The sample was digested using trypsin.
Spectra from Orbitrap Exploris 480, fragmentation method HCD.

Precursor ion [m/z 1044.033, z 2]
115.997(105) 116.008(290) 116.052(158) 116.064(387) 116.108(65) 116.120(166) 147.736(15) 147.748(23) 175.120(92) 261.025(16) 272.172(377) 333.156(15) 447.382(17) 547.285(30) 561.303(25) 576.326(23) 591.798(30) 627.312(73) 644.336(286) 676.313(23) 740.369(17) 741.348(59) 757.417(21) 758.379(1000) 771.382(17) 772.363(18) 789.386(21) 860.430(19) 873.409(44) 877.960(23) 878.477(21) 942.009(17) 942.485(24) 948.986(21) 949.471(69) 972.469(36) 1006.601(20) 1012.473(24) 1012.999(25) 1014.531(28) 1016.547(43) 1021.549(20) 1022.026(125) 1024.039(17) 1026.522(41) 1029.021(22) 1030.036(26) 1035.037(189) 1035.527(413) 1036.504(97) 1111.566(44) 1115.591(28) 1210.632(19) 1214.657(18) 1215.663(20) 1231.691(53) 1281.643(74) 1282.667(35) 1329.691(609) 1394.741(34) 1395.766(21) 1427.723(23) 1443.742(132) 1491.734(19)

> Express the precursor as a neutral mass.
Neutral mass: 2086.051 Da; formula: (m/z − 1.00728) × 2.

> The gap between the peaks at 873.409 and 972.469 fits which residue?
A difference of 99.060 is observed; it matches valine (V), residue mass 99.068.

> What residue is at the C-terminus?
Arginine, symbol R.

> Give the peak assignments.
758.379 y7; 1329.691 b12; 1035.527 precursor-NH3 2+; 644.336 y6; 1035.037 precursor-H2O 2+; 1443.742 b13; 175.120 y1; 1281.643 y12-NH3; 627.312 y6-NH3; 741.348 y7-NH3; 1111.566 y10-NH3; 873.409 y8; 972.469 y9; 1394.741 y13-NH3; 547.285 y5; 1115.591 b10; 942.485 b9-NH3; 877.960 y16 2+; 676.313 b6; 789.386 b7; 1215.663 b11 isotope; 1210.632 y11-NH3; 860.430 b8; 1214.657 b11; 772.363 b7-NH3; 740.369 y7-H2O; 771.382 b7-H2O; 333.156 b3

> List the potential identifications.
FGQQNTIAVRVDNPPSTSR (99%)

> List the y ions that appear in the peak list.
y1, y5, y6, y7, y8, y9 and y16.

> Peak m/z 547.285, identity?
For m/z 547.285, the assignment is y5: the last 5 residues (PSTSR), charge 1+.

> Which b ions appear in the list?
b3, b6, b7, b8, b10, b11, b12 and b13.

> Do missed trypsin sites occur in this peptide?
1, on the C-terminal side of R10.